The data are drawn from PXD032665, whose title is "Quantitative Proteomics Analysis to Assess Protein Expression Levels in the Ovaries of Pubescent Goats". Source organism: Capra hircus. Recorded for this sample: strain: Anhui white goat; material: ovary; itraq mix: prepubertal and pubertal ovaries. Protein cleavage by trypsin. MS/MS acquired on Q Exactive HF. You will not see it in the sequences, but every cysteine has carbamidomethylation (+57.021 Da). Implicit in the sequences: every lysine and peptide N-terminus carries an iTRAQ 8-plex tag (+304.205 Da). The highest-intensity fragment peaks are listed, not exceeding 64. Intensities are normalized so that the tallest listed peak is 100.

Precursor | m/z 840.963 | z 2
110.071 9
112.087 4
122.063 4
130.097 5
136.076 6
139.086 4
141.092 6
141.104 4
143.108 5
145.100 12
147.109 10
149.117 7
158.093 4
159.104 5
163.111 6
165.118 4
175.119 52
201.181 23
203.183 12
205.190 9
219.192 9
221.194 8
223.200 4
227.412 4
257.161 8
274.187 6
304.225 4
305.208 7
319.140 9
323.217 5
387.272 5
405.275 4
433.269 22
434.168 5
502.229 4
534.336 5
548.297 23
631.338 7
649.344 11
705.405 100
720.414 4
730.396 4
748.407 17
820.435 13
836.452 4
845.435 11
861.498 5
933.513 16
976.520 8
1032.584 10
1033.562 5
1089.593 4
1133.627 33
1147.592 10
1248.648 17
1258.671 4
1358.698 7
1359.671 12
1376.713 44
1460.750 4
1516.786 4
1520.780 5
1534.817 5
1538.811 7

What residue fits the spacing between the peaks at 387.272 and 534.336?
The match is phenylalanine (F): gap 147.064, residue mass 147.068.

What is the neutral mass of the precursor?
Neutral mass = 2 × (m/z − 1.00728) = 1679.911 Da.

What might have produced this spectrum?
QDTVLDGNFIVR
Confidence in the match: firm

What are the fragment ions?
- y6, 705.405
- y1, 175.119
- y10, 1133.627
- b2, 548.297
- b1, 433.269
- b4, 748.407
- y11, 1248.648
- y8, 933.513
- y7, 820.435
- b3, 649.344
- b8, 1147.592
- y9, 1032.584
- int(GNF), 319.140
- b6, 976.520
- y2-NH3, 257.161
- b3-H2O, 631.338
- y2, 274.187
- b5, 861.498
- b7, 1033.562
- y4, 534.336
- int(DGNF), 434.168
- y3, 387.272
- Imm-R-NH3, 112.087
- y1-NH3, 158.093
- a1, 405.275
- b4-H2O, 730.396
- a4, 720.414

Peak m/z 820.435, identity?
m/z 820.435 represents y7, namely the last 7 residues (DGNFIVR), charge 1+.